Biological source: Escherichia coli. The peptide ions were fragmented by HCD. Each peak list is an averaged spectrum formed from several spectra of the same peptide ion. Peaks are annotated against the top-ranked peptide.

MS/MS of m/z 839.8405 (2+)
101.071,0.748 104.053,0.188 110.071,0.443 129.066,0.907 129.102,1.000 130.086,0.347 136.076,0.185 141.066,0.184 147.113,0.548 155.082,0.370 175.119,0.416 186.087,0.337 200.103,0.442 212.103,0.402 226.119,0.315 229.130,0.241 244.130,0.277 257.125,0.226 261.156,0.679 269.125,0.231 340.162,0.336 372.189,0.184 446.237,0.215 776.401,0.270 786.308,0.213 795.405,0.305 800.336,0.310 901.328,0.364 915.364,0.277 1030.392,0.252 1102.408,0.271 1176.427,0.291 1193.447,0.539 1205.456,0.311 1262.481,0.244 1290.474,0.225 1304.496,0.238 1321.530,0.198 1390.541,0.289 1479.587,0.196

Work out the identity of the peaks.
147.113 [y_1 +K] | 261.156 [y_2 +N] | 446.237 [y_4 +GQ] | 915.364 [y_8] | 1030.392 [y_9 +D] | 1193.447 [y_10 +Y] | 1479.587 [y_13 +GTQ] | 129.066 [b_2 +GA] | 200.103 [b_3 +A] | 257.125 [b_4 +G] | 901.328 [b_9] | 1102.408 [b_11 +SN] | 1290.474 [b_13 +MG] | 129.102 [y_1-H2O] | 130.086 [y_1-NH3] | 244.130 [y_2-NH3] | 372.189 [y_3-NH3] | 1176.427 [y_10-NH3] | 1304.496 [y_11-NH3] | 340.162 [b_5-H2O] | 101.071 [a_2] | 229.130 [a_4] | 1262.481 [a_13] | 186.087 [int GQ] | 104.053 [immonium M] | 136.076 [immonium Y]

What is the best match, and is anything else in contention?
GAAGTQYDDSNMGQNK with a sodium ion in place of a proton (+21.982 Da); the site is not settled (99%)

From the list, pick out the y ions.
y1, y2, y4, y8, y9, y10 and y13.

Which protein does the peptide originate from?
Outer membrane protein TolC (tolC, P02930), residues 290 to 305.

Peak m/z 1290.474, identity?
The peak at m/z 1290.474 comes from b_13, that is, the first 13 residues (GAAGTQYDDSNMG), charge 1+.